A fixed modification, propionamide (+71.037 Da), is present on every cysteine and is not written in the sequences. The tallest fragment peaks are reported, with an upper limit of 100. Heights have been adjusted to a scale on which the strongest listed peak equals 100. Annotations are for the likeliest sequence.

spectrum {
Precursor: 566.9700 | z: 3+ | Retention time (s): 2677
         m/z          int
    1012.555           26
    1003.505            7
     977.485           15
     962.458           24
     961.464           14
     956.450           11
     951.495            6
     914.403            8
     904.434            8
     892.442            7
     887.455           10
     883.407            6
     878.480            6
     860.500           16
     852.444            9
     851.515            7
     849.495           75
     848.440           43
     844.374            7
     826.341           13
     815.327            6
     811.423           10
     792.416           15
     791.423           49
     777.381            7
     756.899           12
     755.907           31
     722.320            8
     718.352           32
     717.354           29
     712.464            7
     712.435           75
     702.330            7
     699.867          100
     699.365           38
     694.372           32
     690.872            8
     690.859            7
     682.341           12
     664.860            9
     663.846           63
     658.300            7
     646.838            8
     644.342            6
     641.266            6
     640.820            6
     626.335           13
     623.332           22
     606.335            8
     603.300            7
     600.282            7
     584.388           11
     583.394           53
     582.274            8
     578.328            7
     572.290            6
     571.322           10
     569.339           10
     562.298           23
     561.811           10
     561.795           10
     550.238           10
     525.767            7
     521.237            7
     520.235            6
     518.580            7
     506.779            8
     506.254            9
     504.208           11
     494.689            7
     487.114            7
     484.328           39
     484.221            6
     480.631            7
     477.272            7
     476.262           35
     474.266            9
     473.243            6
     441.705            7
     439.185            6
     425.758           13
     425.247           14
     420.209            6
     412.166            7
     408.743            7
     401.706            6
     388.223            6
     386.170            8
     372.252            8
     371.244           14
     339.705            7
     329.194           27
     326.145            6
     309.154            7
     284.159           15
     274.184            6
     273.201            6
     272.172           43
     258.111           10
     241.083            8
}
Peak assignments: 258.11 (int(AGE)) | 272.17 (y_2) | 284.16 (b_3-H2O) | 371.24 (y_3) | 386.17 (int(AGEQ)) | 425.25 (y_7^2) | 484.33 (y_4) | 506.78 (y_8^2) | 550.24 (b_10-NH3^2) | 561.81 (y_9-H2O^2) | 562.30 (y_9-NH3^2) | 583.39 (y_5) | 626.34 (y_10-H2O^2) | 663.85 (y_11^2) | 690.86 (y_12-NH3^2) | 699.37 (y_12^2) | 712.44 (y_6) | 755.91 (y_13^2) | 849.50 (y_7) | 1012.56 (y_8)
Assignment: STLAGEQYHEVLVPR, secure
Calculated monoisotopic mass: 1697.8737 Da
Bond coverage: 10 of 14
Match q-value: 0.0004
Protein: Tenascin-R (TNR, Q92752)
Protein's organism: Homo sapiens
Neutral mass: 1697.888 Da
Order not fixed by the main ion series: S1-T2, G5-Q7, P14-R15

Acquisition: The sample material stems from Homo sapiens. Experimental condition: material: cerebral cortex; clinical group: Alzheimer disease; extract: sarkosyl-insoluble fraction. Proteins were cut into peptides with trypsin. Data acquired on timsTOF Pro.